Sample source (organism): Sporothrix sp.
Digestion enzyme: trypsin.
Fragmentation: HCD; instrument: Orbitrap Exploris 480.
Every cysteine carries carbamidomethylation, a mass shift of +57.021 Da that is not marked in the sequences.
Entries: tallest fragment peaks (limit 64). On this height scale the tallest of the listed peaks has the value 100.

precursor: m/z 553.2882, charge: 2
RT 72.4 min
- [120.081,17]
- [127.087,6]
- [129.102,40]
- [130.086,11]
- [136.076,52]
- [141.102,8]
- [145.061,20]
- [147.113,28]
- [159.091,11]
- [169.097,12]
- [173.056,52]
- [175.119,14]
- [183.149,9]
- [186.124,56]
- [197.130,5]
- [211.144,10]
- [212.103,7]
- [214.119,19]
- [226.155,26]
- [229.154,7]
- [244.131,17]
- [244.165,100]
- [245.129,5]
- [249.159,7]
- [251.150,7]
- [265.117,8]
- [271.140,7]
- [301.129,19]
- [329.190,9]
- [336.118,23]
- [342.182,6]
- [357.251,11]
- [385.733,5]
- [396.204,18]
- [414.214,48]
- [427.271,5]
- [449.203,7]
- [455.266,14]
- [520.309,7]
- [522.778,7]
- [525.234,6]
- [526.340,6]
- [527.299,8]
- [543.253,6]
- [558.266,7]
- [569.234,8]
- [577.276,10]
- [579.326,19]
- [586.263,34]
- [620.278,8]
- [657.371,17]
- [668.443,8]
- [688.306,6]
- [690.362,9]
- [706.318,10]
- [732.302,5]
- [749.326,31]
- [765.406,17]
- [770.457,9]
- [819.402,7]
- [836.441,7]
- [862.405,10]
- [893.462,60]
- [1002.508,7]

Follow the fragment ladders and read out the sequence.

Taking the precursor at m/z 553.2882 with its charge of 2+, we get a neutral mass of 1104.562 Da.

y series, read from the C-terminus, beginning at water plus a proton (19.018):
y1 147.113: +128.095 = K
y2 244.165: +97.052 = P
y3 357.251: +113.086 = L/I
y4 520.309: +163.058 = Y
y5 657.371: +137.062 = H
y6 770.457: +113.086 = L/I
Mass difference, last y ion to MH+: 335.11 = an open gap

We read the b series from the N-terminus, starting from a proton (1.007):
b(n) 173.056: +172.049 = a gap consistent with D + G
b(n) 336.118: +163.062 = Y
b(n) 449.203: +113.085 = L/I
b(n) 586.263: +137.060 = H
b(n) 749.326: +163.063 = Y
b(n) 862.405: +113.079 = L/I
The whole peptide (MH+ - H2O) lies 225.15 above the last b ion, matching a gap consistent with K + P

What the steps support is [172.049]YLHYLPK; they leave the rest open. I and L are not distinguished.

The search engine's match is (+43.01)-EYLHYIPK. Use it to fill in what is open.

- (+43.01)-E: calculated 172.048, observed 172.049
Its calculated mass is 1104.560 Da, and the precursor gives 1104.562.

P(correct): 0.90
Annotation:
129.102,y1-H2O
130.086,y1-NH3
136.076,imm(Y)
145.061,a1
147.113,y1
173.056,b1
183.149,IP-CO internal
211.144,IP internal
226.155,y2-H2O
244.165,y2
251.150,LH internal
301.129,HY internal
329.190,y5^2
336.118,b2
357.251,y3
385.733,y6^2
414.214,YLH internal
449.203,b3
520.309,y4
527.299,LHYI internal
558.266,a4
577.276,YLHY internal
586.263,b4
657.371,y5
749.326,b5
770.457,y6
862.405,b6